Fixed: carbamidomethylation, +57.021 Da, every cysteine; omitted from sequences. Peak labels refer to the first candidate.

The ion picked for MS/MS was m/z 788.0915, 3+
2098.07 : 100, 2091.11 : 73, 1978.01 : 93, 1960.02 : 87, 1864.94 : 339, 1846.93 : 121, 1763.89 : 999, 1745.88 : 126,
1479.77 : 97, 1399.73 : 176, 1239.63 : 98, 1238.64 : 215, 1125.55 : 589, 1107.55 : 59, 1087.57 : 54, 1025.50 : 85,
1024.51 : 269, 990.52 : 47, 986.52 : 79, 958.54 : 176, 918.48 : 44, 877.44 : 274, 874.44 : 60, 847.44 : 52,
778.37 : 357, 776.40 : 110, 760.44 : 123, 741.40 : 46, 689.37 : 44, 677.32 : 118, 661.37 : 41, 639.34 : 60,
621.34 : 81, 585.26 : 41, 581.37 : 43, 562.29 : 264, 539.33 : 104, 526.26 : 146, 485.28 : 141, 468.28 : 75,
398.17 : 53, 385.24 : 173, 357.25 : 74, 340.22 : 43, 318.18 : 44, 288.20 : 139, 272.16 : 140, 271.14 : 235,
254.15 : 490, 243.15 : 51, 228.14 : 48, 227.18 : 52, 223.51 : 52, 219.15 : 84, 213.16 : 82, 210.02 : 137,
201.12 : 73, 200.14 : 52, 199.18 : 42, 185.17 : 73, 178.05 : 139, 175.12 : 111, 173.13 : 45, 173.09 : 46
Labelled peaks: 173.09 b2, 173.13 int TV-CO, 175.12 y1, 185.17 int VI-CO, 199.18 int IL-CO, 201.12 int TV, 213.16 int VI, 227.18 int IL, 243.15 int NK, 254.15 b3-H2O, 272.16 b3, 357.25 a4, 385.24 b4, 398.17 int PGEN, 526.26 int PGENK, 562.29 y5, 581.37 b6-H2O, 639.34 int PGENKL, 661.37 b13-NH3++, 677.32 y6, 778.37 y7, 877.44 y8, 1024.51 y9, 1107.55 y10-H2O, 1125.55 y10, 1238.64 y11, 1745.88 y16-H2O, 1763.89 y16, 1846.93 y17-H2O, 1864.94 y17, 1960.02 y18-H2O, 1978.01 y18, 2091.11 y19
First choice: ATVILTPGENKLTFVTDTNTAR, probability 0.99
Modified residues: none
Elemental formula: C103H172N28O35
Explained intensity: 67%
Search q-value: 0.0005
Organism: Saccharomyces cerevisiae
Stretches of unproven order: A1-T2, P7-K11, T18-A21

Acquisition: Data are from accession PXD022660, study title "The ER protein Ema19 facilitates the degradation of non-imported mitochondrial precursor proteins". The study's record names Chlamydomonas reinhardtii and Saccharomyces cerevisiae. Proteolysis was carried out with trypsin. MS/MS acquired on Q Exactive HF. The software merged each recognised isotope cluster into one peak at charge 1.